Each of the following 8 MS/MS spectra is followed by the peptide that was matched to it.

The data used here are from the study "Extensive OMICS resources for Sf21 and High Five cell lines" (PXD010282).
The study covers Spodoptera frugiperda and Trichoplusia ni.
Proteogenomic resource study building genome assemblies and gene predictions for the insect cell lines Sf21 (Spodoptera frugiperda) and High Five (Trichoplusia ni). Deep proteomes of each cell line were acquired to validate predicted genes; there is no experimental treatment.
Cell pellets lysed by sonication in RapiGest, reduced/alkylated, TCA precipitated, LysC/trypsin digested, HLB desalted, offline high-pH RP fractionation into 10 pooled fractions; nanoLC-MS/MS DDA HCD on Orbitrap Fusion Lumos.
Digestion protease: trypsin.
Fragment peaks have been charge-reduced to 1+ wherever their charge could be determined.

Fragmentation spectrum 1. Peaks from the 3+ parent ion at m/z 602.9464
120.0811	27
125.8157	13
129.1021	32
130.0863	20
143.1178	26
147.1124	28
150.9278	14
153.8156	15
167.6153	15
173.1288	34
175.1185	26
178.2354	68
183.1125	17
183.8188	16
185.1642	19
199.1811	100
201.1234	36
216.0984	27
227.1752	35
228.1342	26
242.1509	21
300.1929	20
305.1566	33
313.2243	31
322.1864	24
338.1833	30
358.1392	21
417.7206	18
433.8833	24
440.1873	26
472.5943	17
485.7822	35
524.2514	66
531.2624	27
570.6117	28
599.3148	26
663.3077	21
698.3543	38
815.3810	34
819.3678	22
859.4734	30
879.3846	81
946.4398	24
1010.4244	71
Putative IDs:
1. IGGIQNDVMSEGM[+15.9949]HFR (good)
Mods: oxidation on M13; Formula: C75H119N23O25S2; Calculated mass: 1805.8189 Da; Explained intensity: 33%; Residues whose order the peaks leave open: I1-G3, I4-D7, S10-E11, G12-H14
Matched peaks:
120.0811	27	imm F
125.8157	13	?
129.1021	32	?
130.0863	20	?
143.1178	26	a2
147.1124	28	?
150.9278	14	?
153.8156	15	?
167.6153	15	?
173.1288	34	?
175.1185	26	y1
178.2354	68	?
183.1125	17	?
183.8188	16	?
185.1642	19	?
199.1811	100	?
201.1234	36	?
216.0984	27	?
227.1752	35	?
228.1342	26	b3
242.1509	21	?
300.1929	20	?
305.1566	33	y2-NH3
313.2243	31	?
322.1864	24	y2
338.1833	30	?
358.1392	21	internal QND
417.7206	18	?
433.8833	24	?
440.1873	26	y7++
472.5943	17	?
485.7822	35	?
524.2514	66	?
531.2624	27	?
570.6117	28	?
599.3148	26	?
663.3077	21	y5
698.3543	38	b7
815.3810	34	y7-CH4SO
819.3678	22	?
859.4734	30	?
879.3846	81	y7
946.4398	24	?
1010.4244	71	y8

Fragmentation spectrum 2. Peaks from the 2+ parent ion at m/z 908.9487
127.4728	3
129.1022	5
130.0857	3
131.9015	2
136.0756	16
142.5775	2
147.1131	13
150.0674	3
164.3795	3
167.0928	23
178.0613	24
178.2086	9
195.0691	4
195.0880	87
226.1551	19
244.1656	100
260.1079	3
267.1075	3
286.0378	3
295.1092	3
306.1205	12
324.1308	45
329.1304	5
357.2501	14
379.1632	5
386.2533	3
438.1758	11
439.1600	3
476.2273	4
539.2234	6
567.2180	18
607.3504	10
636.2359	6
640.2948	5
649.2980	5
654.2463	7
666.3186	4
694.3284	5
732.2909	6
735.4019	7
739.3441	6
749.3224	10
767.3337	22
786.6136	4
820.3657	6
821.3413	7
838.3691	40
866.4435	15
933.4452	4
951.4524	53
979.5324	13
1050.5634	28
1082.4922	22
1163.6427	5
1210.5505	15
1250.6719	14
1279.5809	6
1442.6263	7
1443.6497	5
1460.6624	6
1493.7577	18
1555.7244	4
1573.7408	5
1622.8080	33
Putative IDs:
1. GHENESLALMQSYLPK (firm)
Mods: none; Formula: C79H125N21O26S; Calculated mass: 1815.8825 Da; Explained intensity: 89%; Residues whose order the peaks leave open: G1-H2
Matched peaks:
127.4728	3	?
129.1022	5	y1-H2O
130.0857	3	y1-NH3
131.9015	2	?
136.0756	16	imm Y
142.5775	2	?
147.1131	13	y1
150.0674	3	?
164.3795	3	?
167.0928	23	a2
178.0613	24	?
178.2086	9	?
195.0691	4	?
195.0880	87	b2
226.1551	19	y2-H2O
244.1656	100	y2
260.1079	3	internal MQ
267.1075	3	internal HE
286.0378	3	?
295.1092	3	?
306.1205	12	b3-H2O
324.1308	45	b3
329.1304	5	?
357.2501	14	y3
379.1632	5	internal QSY
386.2533	3	?
438.1758	11	b4
439.1600	3	?
476.2273	4	b9++
539.2234	6	a5
567.2180	18	b5
607.3504	10	y5
636.2359	6	b6-H2O
640.2948	5	b12-H2O++
649.2980	5	b12++
654.2463	7	b6
666.3186	4	?
694.3284	5	?
732.2909	6	?
735.4019	7	y6
739.3441	6	?
749.3224	10	b7-H2O
767.3337	22	b7
786.6136	4	?
820.3657	6	b8-H2O
821.3413	7	b8-NH3
838.3691	40	b8
866.4435	15	y7
933.4452	4	b9-H2O
951.4524	53	b9
979.5324	13	y8
1050.5634	28	y9
1082.4922	22	b10
1163.6427	5	y10
1210.5505	15	b11
1250.6719	14	y11
1279.5809	6	b12-H2O
1442.6263	7	b13-H2O
1443.6497	5	?
1460.6624	6	b13
1493.7577	18	y13
1555.7244	4	b14-H2O
1573.7408	5	b14
1622.8080	33	y14

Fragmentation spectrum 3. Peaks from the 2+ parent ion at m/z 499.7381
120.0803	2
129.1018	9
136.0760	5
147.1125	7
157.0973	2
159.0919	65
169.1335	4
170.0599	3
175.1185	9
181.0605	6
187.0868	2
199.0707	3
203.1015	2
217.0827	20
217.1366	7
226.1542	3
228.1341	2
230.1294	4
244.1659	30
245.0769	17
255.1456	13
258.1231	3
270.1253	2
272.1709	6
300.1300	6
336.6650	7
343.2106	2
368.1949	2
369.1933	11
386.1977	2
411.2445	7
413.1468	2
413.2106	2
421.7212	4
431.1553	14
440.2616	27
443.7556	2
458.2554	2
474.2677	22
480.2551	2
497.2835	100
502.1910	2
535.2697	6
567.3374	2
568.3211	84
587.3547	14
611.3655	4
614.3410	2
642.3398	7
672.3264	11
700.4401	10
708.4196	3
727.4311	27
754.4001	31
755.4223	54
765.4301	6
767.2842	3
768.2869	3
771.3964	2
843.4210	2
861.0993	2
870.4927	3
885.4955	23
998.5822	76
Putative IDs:
1. DEWAGPAPR (firm)
Mods: none; Formula: C44H63N13O14; Calculated mass: 997.4617 Da; Explained intensity: 50%; Residues whose order the peaks leave open: D1-E2
Matched peaks:
120.0803	2	?
129.1018	9	?
136.0760	5	?
147.1125	7	?
157.0973	2	?
159.0919	65	imm W
169.1335	4	?
170.0599	3	?
175.1185	9	y1
181.0605	6	?
187.0868	2	?
199.0707	3	?
203.1015	2	?
217.0827	20	a2
217.1366	7	?
226.1542	3	?
228.1341	2	?
230.1294	4	internal WA-CO
244.1659	30	?
245.0769	17	b2
255.1456	13	y2-NH3
258.1231	3	internal WA
270.1253	2	?
272.1709	6	y2
300.1300	6	?
336.6650	7	?
343.2106	2	y3
368.1949	2	?
369.1933	11	y7-NH3++
386.1977	2	?
411.2445	7	?
413.1468	2	b3-H2O
413.2106	2	?
421.7212	4	?
431.1553	14	b3
440.2616	27	y4
443.7556	2	?
458.2554	2	?
474.2677	22	?
480.2551	2	y5-NH3
497.2835	100	y5
502.1910	2	b4
535.2697	6	?
567.3374	2	?
568.3211	84	y6
587.3547	14	?
611.3655	4	?
614.3410	2	?
642.3398	7	?
672.3264	11	?
700.4401	10	?
708.4196	3	?
727.4311	27	?
754.4001	31	y7
755.4223	54	?
765.4301	6	?
767.2842	3	?
768.2869	3	?
771.3964	2	?
843.4210	2	?
861.0993	2	?
870.4927	3	?
885.4955	23	?
998.5822	76	?

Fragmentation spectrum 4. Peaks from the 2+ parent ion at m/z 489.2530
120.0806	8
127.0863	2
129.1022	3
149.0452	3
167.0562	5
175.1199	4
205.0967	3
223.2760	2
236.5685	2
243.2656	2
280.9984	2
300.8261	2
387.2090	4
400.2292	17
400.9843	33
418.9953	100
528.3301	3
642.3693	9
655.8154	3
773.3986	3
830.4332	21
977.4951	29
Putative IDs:
1. FGMNKPQR (firm)
Mods: none; Formula: C42H68N14O11S; Calculated mass: 976.4913 Da; Explained intensity: 39%; Residues whose order the peaks leave open: P6-Q7
Matched peaks:
120.0806	8	imm F
127.0863	2	?
129.1022	3	?
149.0452	3	?
167.0562	5	?
175.1199	4	y1
205.0967	3	b2
223.2760	2	?
236.5685	2	?
243.2656	2	?
280.9984	2	?
300.8261	2	?
387.2090	4	y6++
400.2292	17	y3
400.9843	33	?
418.9953	100	?
528.3301	3	y4
642.3693	9	y5
655.8154	3	?
773.3986	3	y6
830.4332	21	y7
977.4951	29	prec

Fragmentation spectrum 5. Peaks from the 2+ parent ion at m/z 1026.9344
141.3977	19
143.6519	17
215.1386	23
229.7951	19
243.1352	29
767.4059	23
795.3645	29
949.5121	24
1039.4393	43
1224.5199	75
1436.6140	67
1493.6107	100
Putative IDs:
1. LEESTGPDGQEDSEEFQR (good)
Mods: none; Formula: C83H125N23O38; Calculated mass: 2051.8556 Da; Explained intensity: 78%; Residues whose order the peaks leave open: L1-E2, E3-T5, P7-D8, G9-Q10, E11-D12, S13-R18
Matched peaks:
141.3977	19	?
143.6519	17	?
215.1386	23	a2
229.7951	19	?
243.1352	29	b2
767.4059	23	?
795.3645	29	y6
949.5121	24	?
1039.4393	43	y8
1224.5199	75	y10
1436.6140	67	y12
1493.6107	100	y13

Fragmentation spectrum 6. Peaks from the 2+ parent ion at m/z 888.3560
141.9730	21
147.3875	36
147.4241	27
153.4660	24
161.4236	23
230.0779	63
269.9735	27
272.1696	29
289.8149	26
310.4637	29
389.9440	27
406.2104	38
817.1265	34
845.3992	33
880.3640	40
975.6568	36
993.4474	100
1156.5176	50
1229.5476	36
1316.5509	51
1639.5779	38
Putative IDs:
1. DNETC[+57.0215]YLC[+57.0215]NEAC[+57.0215]VK (good)
Mods: carbamidomethylation on C5, carbamidomethylation on C8 and carbamidomethylation on C12; Formula: C70H110N20O28S3; Calculated mass: 1774.6961 Da; Explained intensity: 43%; Residues whose order the peaks leave open: D1-N2, E3-T4, C8-A11, C12-K14
Matched peaks:
141.9730	21	?
147.3875	36	?
147.4241	27	?
153.4660	24	?
161.4236	23	?
230.0779	63	b2
269.9735	27	?
272.1696	29	?
289.8149	26	?
310.4637	29	?
389.9440	27	?
406.2104	38	y3
817.1265	34	?
845.3992	33	?
880.3640	40	y7
975.6568	36	?
993.4474	100	y8
1156.5176	50	y9
1229.5476	36	?
1316.5509	51	y10
1639.5779	38	?

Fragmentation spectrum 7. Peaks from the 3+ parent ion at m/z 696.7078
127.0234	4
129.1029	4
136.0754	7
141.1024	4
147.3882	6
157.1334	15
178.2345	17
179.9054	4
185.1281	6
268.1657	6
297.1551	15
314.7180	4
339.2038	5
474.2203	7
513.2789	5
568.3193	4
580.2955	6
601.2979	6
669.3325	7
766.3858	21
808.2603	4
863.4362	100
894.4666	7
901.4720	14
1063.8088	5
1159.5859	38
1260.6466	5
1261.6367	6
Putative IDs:
1. ALTASGLTITPAQPPPHGSSGK (good)
Mods: none; Formula: C91H150N26O30; Calculated mass: 2087.1011 Da; Explained intensity: 69%; Residues whose order the peaks leave open: A1-L2, T3-I9, P11-Q13, P16-K22
Matched peaks:
127.0234	4	?
129.1029	4	y1-H2O
136.0754	7	?
141.1024	4	?
147.3882	6	?
157.1334	15	a2
178.2345	17	?
179.9054	4	?
185.1281	6	b2
268.1657	6	b3-H2O
297.1551	15	internal PAQ
314.7180	4	?
339.2038	5	b4-H2O
474.2203	7	?
513.2789	5	?
568.3193	4	?
580.2955	6	y12++
601.2979	6	?
669.3325	7	y7
766.3858	21	y8
808.2603	4	?
863.4362	100	y9
894.4666	7	?
901.4720	14	?
1063.8088	5	?
1159.5859	38	y12
1260.6466	5	y13
1261.6367	6	?

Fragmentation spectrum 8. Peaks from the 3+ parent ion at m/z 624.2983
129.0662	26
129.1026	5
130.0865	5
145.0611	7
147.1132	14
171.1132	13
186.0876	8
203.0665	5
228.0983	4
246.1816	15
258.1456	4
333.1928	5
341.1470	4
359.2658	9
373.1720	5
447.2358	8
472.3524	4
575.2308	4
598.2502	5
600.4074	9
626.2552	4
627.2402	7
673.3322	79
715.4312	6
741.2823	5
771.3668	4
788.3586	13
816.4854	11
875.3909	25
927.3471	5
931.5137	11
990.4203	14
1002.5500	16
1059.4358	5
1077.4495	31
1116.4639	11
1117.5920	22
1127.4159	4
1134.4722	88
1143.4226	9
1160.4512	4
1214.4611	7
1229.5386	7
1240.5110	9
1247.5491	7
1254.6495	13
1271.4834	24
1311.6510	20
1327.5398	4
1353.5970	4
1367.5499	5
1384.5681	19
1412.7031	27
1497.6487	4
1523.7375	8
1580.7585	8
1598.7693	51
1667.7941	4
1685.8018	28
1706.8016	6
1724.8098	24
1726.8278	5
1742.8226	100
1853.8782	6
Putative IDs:
1. GAGSGETGHDADTDQLLVK (firm)
Mods: none; Formula: C76H123N23O32; Calculated mass: 1869.8704 Da; Explained intensity: 48%; Residues whose order the peaks leave open: G1-A2, G5-E6, G8-D10
Matched peaks:
129.0662	26	b2
129.1026	5	y1-H2O
130.0865	5	y1-NH3
145.0611	7	internal GS
147.1132	14	y1
171.1132	13	?
186.0876	8	b3
203.0665	5	?
228.0983	4	?
246.1816	15	y2
258.1456	4	?
333.1928	5	?
341.1470	4	?
359.2658	9	y3
373.1720	5	?
447.2358	8	?
472.3524	4	y4
575.2308	4	?
598.2502	5	?
600.4074	9	y5
626.2552	4	?
627.2402	7	b14-H2O++
673.3322	79	?
715.4312	6	y6
741.2823	5	?
771.3668	4	?
788.3586	13	?
816.4854	11	y7
875.3909	25	?
927.3471	5	?
931.5137	11	y8
990.4203	14	?
1002.5500	16	y9
1059.4358	5	?
1077.4495	31	?
1116.4639	11	?
1117.5920	22	?
1127.4159	4	?
1134.4722	88	?
1143.4226	9	?
1160.4512	4	?
1214.4611	7	?
1229.5386	7	?
1240.5110	9	?
1247.5491	7	?
1254.6495	13	?
1271.4834	24	b14
1311.6510	20	y12
1327.5398	4	?
1353.5970	4	?
1367.5499	5	?
1384.5681	19	?
1412.7031	27	y13
1497.6487	4	?
1523.7375	8	y14-H2O
1580.7585	8	y15-H2O
1598.7693	51	y15
1667.7941	4	y16-H2O
1685.8018	28	y16
1706.8016	6	?
1724.8098	24	y17-H2O
1726.8278	5	?
1742.8226	100	y17
1853.8782	6	?